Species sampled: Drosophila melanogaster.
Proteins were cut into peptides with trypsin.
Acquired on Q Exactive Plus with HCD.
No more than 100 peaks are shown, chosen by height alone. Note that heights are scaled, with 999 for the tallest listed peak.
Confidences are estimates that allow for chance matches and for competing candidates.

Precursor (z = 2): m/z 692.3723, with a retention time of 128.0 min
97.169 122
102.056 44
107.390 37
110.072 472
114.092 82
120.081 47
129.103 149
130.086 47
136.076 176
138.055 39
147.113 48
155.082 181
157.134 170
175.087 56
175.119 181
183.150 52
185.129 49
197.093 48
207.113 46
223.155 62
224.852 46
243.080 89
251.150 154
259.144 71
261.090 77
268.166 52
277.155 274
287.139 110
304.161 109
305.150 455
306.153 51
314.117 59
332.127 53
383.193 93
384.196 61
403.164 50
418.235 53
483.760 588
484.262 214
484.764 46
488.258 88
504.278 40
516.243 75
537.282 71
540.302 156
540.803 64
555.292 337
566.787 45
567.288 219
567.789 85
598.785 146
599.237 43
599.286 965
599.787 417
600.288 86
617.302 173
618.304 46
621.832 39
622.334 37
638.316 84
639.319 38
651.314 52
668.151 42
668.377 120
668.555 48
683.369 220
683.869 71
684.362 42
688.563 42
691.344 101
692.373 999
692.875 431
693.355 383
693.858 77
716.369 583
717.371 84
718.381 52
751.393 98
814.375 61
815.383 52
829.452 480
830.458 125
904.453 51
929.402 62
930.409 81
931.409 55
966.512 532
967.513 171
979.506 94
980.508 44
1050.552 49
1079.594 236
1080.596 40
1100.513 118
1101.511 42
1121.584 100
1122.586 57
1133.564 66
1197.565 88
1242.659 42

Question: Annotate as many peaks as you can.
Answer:
mz,ion
175.12,y1 +R
488.26,y4 +QQG
617.30,y5 +E
716.37,y6 +V
829.45,y7 +I
966.51,y8 +H
483.76,y8++
1079.59,y9 +I
540.30,y9++
1242.66,y10 +Y
621.83,y10++
305.15,b2 +(ac)-VY
418.24,b3 +I
555.29,b4 +H
668.38,b5 +I
599.29,y5-H2O
287.14,b2-H2O
537.28,b4-H2O
114.09,a1
277.16,a2
683.37,parent-H2O++
692.37,parent++
223.16,int IH-CO
251.15,int IH
102.06,immonium E
110.07,immonium H
136.08,immonium Y
306.15,b2 iso1
484.26,y8++ iso1
484.76,y8++ iso2
540.80,y9++ iso1
600.29,y5-H2O iso1
618.30,y5 iso1
622.33,y10++ iso1
683.87,parent-H2O++ iso1
692.88,parent++ iso1
717.37,y6 iso1
718.38,y6 iso2
830.46,y7 iso1
967.51,y8 iso1
1080.60,y9 iso1

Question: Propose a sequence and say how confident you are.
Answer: (ac)-VYIHIVEQQGR
Assignment confidence: 0.85
Alternative assignments: other (0.15)

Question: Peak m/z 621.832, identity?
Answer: The ion y10++ accounts for m/z 621.832: the last 10 residues (YIHIVEQQGR), charge 2+.

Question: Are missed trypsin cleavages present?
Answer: None.